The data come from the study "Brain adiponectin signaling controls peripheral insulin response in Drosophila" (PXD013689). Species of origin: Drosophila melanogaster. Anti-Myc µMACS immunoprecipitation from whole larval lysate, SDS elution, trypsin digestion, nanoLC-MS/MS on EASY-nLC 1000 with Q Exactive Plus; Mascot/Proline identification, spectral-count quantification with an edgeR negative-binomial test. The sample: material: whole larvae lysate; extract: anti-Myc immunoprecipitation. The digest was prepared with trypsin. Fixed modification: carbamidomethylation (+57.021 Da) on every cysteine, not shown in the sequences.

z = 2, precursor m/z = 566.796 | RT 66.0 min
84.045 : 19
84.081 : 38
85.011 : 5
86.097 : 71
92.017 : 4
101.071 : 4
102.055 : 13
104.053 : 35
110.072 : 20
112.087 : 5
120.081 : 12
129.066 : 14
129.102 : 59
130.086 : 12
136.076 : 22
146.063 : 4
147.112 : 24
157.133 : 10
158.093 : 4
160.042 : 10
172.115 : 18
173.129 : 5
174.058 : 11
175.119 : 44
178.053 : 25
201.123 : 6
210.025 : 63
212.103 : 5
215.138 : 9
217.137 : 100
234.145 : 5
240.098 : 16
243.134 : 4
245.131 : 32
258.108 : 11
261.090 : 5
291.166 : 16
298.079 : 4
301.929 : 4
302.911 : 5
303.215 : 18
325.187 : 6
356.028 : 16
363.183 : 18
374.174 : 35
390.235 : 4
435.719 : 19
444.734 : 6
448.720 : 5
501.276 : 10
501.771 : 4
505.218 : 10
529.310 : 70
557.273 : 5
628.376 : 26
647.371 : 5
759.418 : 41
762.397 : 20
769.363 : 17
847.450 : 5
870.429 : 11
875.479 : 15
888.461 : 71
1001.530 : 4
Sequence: MLEMVPEKR
P(correct): 99%
Bonds covered: 7 of 8
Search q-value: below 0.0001
Protein: Putative mitogen-activated protein kinase 14C (p38c, P83100)
Protein's organism: Drosophila melanogaster
Stretches of unproven order: P6-E7
Annotated peaks:
84.045: imm. E-H2O
84.081: imm. K-NH3
86.097: imm. L/I
102.055: imm. E
104.053: imm. M
112.087: imm. R-NH3
158.093: y(1)-NH3
175.119: y(1)
215.138: LE-CO internal
217.137: a(2)
243.134: LE internal
245.131: b(2)
261.090: EM internal
303.215: y(2)
374.174: b(3)
444.734: y(7)^2
501.276: y(8)^2
505.218: b(4)
529.310: y(4)
628.376: y(5)
759.418: y(6)
888.461: y(7)